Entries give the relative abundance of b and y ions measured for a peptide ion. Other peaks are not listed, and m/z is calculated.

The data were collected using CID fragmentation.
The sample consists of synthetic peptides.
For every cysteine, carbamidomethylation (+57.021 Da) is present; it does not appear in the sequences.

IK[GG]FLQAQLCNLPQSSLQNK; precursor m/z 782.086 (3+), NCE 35
261.156 6 y2+
295.169 1 y5++
356.229 3 b2+
389.214 8 y3+
408.242 2 b6++
451.241 28 y8++
472.272 4 b7++
502.298 6 y4+
503.298 9 b3+
507.783 9 y9++
528.814 7 b8++
564.804 3 y10++
589.330 9 y5+
608.829 4 b9++
616.382 7 b4+
644.819 9 y11++
665.850 12 b10++
676.362 14 y6+
701.361 15 y12++
722.392 100 b11++
744.440 15 b5+
765.391 19 y13++
770.919 12 b12++
800.909 6 y14++
804.421 2 y7+
815.477 4 b6+
834.948 8 b13++
864.939 7 y15++
878.464 5 b14++
901.474 79 y8+
921.980 6 b15++
943.536 9 b7+
978.522 10 b16++
995.015 4 y17++
1014.558 6 y9+
1042.552 19 b17++
1056.620 7 b8+
1099.573 3 b18++
1128.601 6 y10+
1216.651 2 b9+
1288.631 4 y11+
1330.694 1 b10+
1443.778 10 b11+

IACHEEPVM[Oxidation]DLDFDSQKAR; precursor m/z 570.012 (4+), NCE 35
185.128 2 b2+
295.174 4 y5++
370.655 2 b6++
419.182 19 b7++
426.222 14 y7++
447.875 15 y11+++
468.716 15 b8++
480.898 1 y12+++
482.218 2 b4+
483.736 12 y8++
513.249 42 y13+++
540.278 7 y9++
542.234 11 b9++
589.342 2 y5+
597.791 21 y10++
599.747 7 b10++
611.261 2 b5+
644.963 4 y16+++
656.289 2 b11++
671.309 100 y11++
698.307 43 y17+++
701.643 1 b18+++
713.802 2 b12++
720.843 8 y12++
721.986 38 y18+++
740.303 19 b6+
769.369 13 y13++
837.356 2 b7+
851.437 1 y7+
936.424 6 b8+
966.464 1 y8+

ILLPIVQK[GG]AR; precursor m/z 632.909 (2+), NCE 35
227.175 13 b2+
246.156 2 y2+
340.259 8 b3+
437.312 1 b4+
463.283 100 y7++
488.294 4 y3+
519.825 55 y8++
550.396 2 b5+
576.367 4 y9++
616.353 9 y4+
649.465 3 b6+
715.421 9 y5+
777.523 2 b7+
828.505 3 y6+
925.558 56 y7+
1019.661 2 b8+
1038.642 5 y8+
1090.698 2 b9+

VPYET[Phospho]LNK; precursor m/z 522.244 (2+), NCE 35
197.128 1 b2+
261.156 1 y2+
342.652 2 y5++
374.240 2 y3+
424.184 12 y6++
472.710 100 y7++
489.234 5 b4+
684.296 1 y5+
847.360 5 y6+
944.412 2 y7+

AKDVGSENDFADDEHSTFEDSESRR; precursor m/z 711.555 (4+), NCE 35
209.630 2 y3++
315.166 7 b3+
317.667 24 y5++
342.493 2 y8+++
375.180 7 y6++
401.190 3 b8++
414.235 10 b4+
418.252 1 y3+
439.702 1 y7++
450.873 10 y11+++
458.704 2 b9++
471.256 4 b5+
493.887 7 y12+++
513.236 3 y8++
532.238 14 b10++
558.288 5 b6+
563.760 9 y9++
567.757 2 b11++
570.571 13 y14+++
594.250 11 y15+++
607.276 16 y10++
625.270 3 b12++
634.327 7 y5+
643.273 23 y16+++
675.805 17 y11++
681.616 5 y17+++
682.784 9 b13++
687.331 5 b7+
698.956 6 b19+++
719.630 5 y18+++
740.327 19 y12++
747.305 1 b14++
749.354 1 y6+
762.644 2 y19+++
766.309 1 b21+++
791.655 18 y20+++
797.840 35 y13++
801.374 4 b8+
810.662 48 y21+++
815.834 3 b15++
838.333 14 b23+++
843.685 38 y22+++
855.354 76 y14++
859.350 2 b16++
878.396 1 y7+
882.027 57 y23+++
890.872 100 y15++
909.874 2 b17++
916.401 16 b9+
924.725 2 y24+++
964.406 45 y16++
1021.920 21 y17++
1047.930 3 b19++
1063.469 4 b10+
1078.941 26 y18++
1105.443 14 b20++
1134.506 7 b11+
1143.463 7 y19++
1186.979 3 y20++
1213.544 2 y10+
1215.489 16 y21++
1249.533 2 b12+
1364.560 4 b13+
1493.603 2 b14+

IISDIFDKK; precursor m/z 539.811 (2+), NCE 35
227.175 15 b2+
275.208 25 y2+
314.207 2 b3+
390.235 2 y3+
426.727 17 y7++
429.234 10 b4+
483.269 19 y8++
650.387 11 y5+
689.387 1 b6+
765.414 6 y6+
804.414 23 b7+
852.446 100 y7+
932.509 2 b8+
965.530 4 y8+

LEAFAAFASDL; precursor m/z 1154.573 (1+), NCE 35
405.198 2 y4+
461.239 2 b4+
532.277 4 b5+
552.266 4 y5+
603.314 28 b6+
623.304 10 y6+
694.341 5 y7+
750.382 54 b7+
821.419 74 b8+
841.409 7 y8+
908.451 36 b9+
912.446 9 y9+
1023.478 100 b10+
1041.489 3 y10+

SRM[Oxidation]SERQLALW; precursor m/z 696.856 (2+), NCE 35
205.097 11 y1+
244.140 7 b2+
318.181 17 y2+
382.179 4 b6++
389.218 5 y3+
391.176 3 b3+
393.735 1 y6++
446.209 7 b7++
458.256 3 y7++
478.208 7 b4+
502.302 4 y4+
502.751 8 b8++
538.269 25 b9++
594.811 100 b10++
607.250 25 b5+
630.361 17 y5+
653.340 14 y10++
763.352 8 b6+
786.462 42 y6+
891.410 5 b7+
915.505 9 y7+
1002.537 11 y8+
1004.494 3 b8+
1075.531 3 b9+
1149.572 11 y9+
1188.615 18 b10+

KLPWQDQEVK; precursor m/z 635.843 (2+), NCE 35
242.186 8 b2+
246.181 8 y2+
375.224 1 y3+
466.727 3 y7++
503.282 13 y4+
515.254 92 y8++
525.318 1 b4+
562.790 1 b9++
571.796 38 y9++
618.309 5 y5+
746.368 6 y6+
768.404 16 b6+
896.462 1 b7+
932.447 5 y7+
1025.505 19 b8+
1029.500 100 y8+
1124.573 9 b9+
1142.584 12 y9+

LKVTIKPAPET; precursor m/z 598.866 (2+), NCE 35
242.186 26 b2+
341.255 18 b3+
342.244 3 b6++
346.161 16 y3+
426.289 1 b8++
442.302 9 b4+
474.816 2 b9++
514.251 15 y5+
539.337 45 b10++
542.324 22 y10++
555.386 24 b5+
642.346 25 y6+
683.481 11 b6+
755.430 17 y7+
851.571 25 b8+
856.477 62 y8+
955.546 100 y9+
1077.667 3 b10+

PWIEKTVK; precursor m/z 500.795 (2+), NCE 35
147.113 2 y1+
246.181 2 y2+
284.139 55 b2+
347.229 7 y3+
397.223 10 b3+
427.742 3 b7++
452.269 20 y7++
475.324 11 y4+
526.266 9 b4+
604.366 23 y5+
654.361 6 b5+
717.451 100 y6+
755.409 3 b6+
854.477 11 b7+
903.530 18 y7+

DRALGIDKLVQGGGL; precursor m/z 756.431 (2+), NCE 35
272.135 4 b2+
303.166 2 y4+
343.172 4 b3+
371.198 2 b7++
431.225 15 y5+
443.753 1 y9++
456.257 13 b4+
491.788 5 b9++
513.278 9 b5+
528.806 3 y11++
530.293 12 y6+
541.322 5 b10++
585.348 2 y12++
605.351 9 b11++
620.867 2 y13++
626.362 42 b6+
633.862 16 b12++
643.377 11 y7+
662.373 8 b13++
690.883 37 b14++
698.917 100 y14++
741.389 55 b7+
771.472 29 y8+
869.484 24 b8+
886.499 15 y9+
982.568 26 b9+
999.583 3 y10+
1056.605 8 y11+
1081.636 54 b10+
1169.689 3 y12+
1209.695 4 b11+
1240.726 4 y13+
1266.716 2 b12+